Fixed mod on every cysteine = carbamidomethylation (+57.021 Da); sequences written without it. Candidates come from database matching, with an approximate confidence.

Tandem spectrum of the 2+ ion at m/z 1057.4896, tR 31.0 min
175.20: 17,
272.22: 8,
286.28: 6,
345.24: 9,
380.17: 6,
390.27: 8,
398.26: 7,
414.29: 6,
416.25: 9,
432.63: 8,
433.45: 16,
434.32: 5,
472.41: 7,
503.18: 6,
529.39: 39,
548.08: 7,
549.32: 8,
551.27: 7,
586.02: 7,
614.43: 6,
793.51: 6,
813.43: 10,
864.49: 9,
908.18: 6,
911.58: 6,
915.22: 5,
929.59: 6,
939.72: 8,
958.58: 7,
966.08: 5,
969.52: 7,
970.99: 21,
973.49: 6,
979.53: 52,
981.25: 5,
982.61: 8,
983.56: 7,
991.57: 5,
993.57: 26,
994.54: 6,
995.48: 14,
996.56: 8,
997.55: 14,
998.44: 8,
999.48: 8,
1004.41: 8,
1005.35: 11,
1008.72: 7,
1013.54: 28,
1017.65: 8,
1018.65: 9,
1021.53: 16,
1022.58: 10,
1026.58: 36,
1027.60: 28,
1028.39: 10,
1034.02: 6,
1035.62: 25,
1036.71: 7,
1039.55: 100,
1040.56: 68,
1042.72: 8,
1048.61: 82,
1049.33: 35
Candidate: no confident match
Neutral mass: 2112.965 Da

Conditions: Recorded for this sample: organism: Salmonella enterica serovar Typhimurium; material: cells; medium: M9CA medium with glucose. Peptides were generated by digestion with trypsin. Source instrument: Orbitrap Fusion Lumos. Expect fragment mass errors of up to 0.5 m/z.